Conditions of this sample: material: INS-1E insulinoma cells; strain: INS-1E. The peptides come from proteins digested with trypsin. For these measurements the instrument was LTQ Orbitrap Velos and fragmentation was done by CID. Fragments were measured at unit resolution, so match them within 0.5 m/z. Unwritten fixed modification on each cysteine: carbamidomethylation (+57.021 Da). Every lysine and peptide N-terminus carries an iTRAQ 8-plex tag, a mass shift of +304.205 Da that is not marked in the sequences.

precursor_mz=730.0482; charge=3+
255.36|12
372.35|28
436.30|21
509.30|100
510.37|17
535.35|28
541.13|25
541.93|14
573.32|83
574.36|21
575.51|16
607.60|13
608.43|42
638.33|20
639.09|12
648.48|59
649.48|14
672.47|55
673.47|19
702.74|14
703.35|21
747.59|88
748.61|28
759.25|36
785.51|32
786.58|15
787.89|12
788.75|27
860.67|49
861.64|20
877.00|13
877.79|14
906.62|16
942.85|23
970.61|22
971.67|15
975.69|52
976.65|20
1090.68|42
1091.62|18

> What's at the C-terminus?
Arginine, R.

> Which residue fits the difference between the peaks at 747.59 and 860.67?
It works out to 113.08, which fits leucine or isoleucine (L/I) (residue mass 113.08).

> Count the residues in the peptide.
The peptide has 16 residues.

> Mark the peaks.
| m/z | ion |
|---|---|
| 436.30 | y3 +M[+15.9949]NR |
| 573.32 | y4 +H |
| 672.47 | y5 +V |
| 785.51 | y6 +L |
| 970.61 | y8 +GQ |
| 607.60 | y10^2 +DQ |
| 535.35 | b2 +TE |
| 648.48 | b3 +L |
| 747.59 | b4 +V |
| 860.67 | b5 +L |
| 975.69 | b6 +D |
| 1090.68 | b7 +D |
| 638.33 | b9^2 +QG |
| 702.74 | b10^2 +Q |
| 759.25 | b11^2 +L |
| 877.00 | b13^2 +VH |
| 574.36 | y4+i |
| 649.48 | b3+i |
| 673.47 | y5+i |
| 748.61 | b4+i |
| 786.58 | y6+i |
| 861.64 | b5+i |
| 971.67 | y8+i |
| 976.65 | b6+i |
| 1091.62 | b7+i |

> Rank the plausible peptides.
TELVLDDQGQLVHM[+15.9949]NR
Reliability: 0.98
Also possible: none

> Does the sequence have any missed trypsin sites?
No site was missed.

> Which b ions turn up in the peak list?
b2, b3, b4, b5, b6, b7, b9, b10, b11 and b13.